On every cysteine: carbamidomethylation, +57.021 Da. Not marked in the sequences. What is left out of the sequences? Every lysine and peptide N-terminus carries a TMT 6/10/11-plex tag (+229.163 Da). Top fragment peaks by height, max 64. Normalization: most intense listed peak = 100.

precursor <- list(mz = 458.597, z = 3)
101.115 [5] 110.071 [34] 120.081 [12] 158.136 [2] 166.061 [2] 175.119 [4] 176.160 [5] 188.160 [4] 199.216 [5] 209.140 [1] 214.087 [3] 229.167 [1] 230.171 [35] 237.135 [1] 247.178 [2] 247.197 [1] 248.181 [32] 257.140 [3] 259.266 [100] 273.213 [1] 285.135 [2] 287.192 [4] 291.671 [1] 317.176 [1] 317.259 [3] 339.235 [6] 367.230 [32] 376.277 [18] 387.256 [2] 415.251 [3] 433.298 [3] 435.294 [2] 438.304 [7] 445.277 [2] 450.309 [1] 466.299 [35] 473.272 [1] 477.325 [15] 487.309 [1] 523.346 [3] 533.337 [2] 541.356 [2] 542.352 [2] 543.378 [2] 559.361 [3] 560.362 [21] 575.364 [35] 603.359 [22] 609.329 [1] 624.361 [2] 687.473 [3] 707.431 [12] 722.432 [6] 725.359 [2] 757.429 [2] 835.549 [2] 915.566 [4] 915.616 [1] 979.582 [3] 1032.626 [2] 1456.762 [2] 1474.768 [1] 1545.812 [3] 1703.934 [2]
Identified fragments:
110.071: immonium H
120.081: immonium F
209.140: internal-VH-CO
230.171: cleaved tag
237.135: internal-VH
257.140: internal-HF-CO
285.135: internal-HF
339.235: a1
367.230: b1
376.277: y1
438.304: a2
466.299: b2
477.325: y2
560.362: y3-CH4SO
575.364: a3
603.359: b3
624.361: y3
707.431: y4-CH4SO
Rank 1: HVHFM[Oxidation]TK
Confidence: 0.99
Next best: nothing close
Modified residues: oxidation on M5 | Elemental formula: C57[13C]8H102N14[15N]2O14S | Cleavages seen: 6 of 6 | Protein's organism: Bacillus subtilis | Precursor neutral mass: 1372.769 Da

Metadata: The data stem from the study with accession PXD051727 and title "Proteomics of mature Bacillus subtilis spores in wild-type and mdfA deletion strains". Species: Bacillus subtilis PY79. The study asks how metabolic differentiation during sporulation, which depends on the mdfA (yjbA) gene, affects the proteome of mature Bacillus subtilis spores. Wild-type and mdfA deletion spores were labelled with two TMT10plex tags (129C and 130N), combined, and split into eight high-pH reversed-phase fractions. The sample: strain: PY79; material: mature spores; extract: high pH reversed-phase peptide fraction; fraction: 6. Enzyme: trypsin. Measurements were performed with Orbitrap Fusion as the instrument.